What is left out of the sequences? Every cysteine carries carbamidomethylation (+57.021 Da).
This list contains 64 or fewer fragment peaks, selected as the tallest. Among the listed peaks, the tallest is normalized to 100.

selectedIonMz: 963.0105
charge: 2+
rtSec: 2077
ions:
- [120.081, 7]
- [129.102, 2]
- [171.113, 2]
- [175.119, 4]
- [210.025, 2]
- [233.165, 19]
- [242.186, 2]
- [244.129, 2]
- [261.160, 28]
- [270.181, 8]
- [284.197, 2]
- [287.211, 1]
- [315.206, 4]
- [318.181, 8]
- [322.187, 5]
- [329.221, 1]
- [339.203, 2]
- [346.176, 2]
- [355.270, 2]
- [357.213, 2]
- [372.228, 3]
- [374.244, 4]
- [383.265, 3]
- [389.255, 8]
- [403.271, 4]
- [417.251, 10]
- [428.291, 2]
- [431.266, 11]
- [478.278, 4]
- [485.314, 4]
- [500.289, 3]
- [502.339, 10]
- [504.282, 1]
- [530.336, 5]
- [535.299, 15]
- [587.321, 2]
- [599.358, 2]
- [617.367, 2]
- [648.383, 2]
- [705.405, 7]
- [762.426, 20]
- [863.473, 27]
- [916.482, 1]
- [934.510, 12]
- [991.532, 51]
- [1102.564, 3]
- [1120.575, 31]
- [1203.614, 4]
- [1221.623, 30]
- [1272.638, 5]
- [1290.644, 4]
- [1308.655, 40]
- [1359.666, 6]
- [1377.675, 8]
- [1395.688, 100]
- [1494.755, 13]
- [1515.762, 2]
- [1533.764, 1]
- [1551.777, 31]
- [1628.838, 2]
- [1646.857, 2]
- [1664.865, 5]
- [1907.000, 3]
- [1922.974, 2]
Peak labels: 175.119 y1; 322.187 y2; 478.278 y4; 535.299 y5; 648.383 y6; 705.405 y7; 762.426 y8; 863.473 y9; 934.510 y10; 991.532 y11; 1120.575 y12; 1221.623 y13; 1308.655 y14; 1395.688 y15; 1494.755 y16; 1551.777 y17; 1664.865 y18; 261.160 b2; 374.244 b3; 431.266 b4; 530.336 b5; 617.367 b6; 1102.564 y12-H2O; 1203.614 y13-H2O; 1290.644 y14-H2O; 1377.675 y15-H2O; 1533.764 y17-H2O; 1646.857 y18-H2O; 599.358 b6-H2O; 916.482 b9-H2O; 233.165 a2; 403.271 a4; 502.339 a5; 171.113 internal LG; 244.129 internal GVS; 270.181 internal LGV; 318.181 internal FLG; 357.213 internal LGVS; 417.251 internal FLGV; 120.081 imm(F)
Shortlist:
* LFLGVSSTEGATGGIGGVFR | 99%
Theoretical neutral mass: 1924.0054 Da | Matched intensity: 89% | Bonds covered: 17 of 19 | From protein: Uncharacterized protein (ACA1_145900, L8GDY5) | Precursor neutral mass: 1924.006 Da

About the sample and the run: Source species: Acanthamoeba castellanii str. Neff. Sample details: strain: Neff; material: purified mature cyst walls. enzyme=trypsin.